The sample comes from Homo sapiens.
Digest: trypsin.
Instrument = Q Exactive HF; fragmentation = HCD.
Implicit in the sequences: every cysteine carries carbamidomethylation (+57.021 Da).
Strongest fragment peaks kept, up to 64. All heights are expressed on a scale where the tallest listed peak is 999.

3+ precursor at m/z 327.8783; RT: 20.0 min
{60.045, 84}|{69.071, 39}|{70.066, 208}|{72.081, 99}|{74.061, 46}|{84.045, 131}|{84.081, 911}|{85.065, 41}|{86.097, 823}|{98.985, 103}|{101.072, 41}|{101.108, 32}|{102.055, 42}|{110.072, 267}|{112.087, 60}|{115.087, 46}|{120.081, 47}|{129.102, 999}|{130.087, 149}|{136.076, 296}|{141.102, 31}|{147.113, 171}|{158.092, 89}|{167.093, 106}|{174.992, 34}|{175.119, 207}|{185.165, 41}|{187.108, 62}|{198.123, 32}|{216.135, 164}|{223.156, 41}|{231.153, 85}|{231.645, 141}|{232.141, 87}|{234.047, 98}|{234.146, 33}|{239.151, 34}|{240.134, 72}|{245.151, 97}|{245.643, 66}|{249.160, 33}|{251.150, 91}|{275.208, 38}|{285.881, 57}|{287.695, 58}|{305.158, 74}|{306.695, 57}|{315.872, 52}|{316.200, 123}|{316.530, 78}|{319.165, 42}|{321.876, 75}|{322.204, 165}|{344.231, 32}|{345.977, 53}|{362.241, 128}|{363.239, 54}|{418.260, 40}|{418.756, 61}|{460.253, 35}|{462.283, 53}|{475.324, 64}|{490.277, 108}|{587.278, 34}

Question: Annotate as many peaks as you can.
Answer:
- 147.113: y(1)
- 74.061: y(1)++
- 275.208: y(2)
- 362.241: y(3)
- 475.324: y(4)
- 306.695: y(5)++
- 363.239: y(6)++
- 418.260: b(7)++
- 129.102: y(1)-H2O
- 130.087: y(1)-NH3
- 344.231: y(3)-H2O
- 239.151: b(2)-H2O
- 240.134: b(2)-NH3
- 120.081: b(2)-H2O++
- 490.277: b(4)-NH3
- 245.151: b(4)-H2O++
- 245.643: b(4)-NH3++
- 101.072: a(1)
- 321.876: p-H2O+++
- 322.204: p-NH3+++
- 60.045: immonium S
- 84.045: immonium Q-NH3
- 84.081: immonium K-NH3
- 86.097: immonium L/I
- 101.108: immonium K
- 110.072: immonium H

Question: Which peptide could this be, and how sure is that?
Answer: QKIHISKK, probability 99%

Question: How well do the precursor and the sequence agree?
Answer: Error 0.0 ppm vs. calculated m/z 327.8783.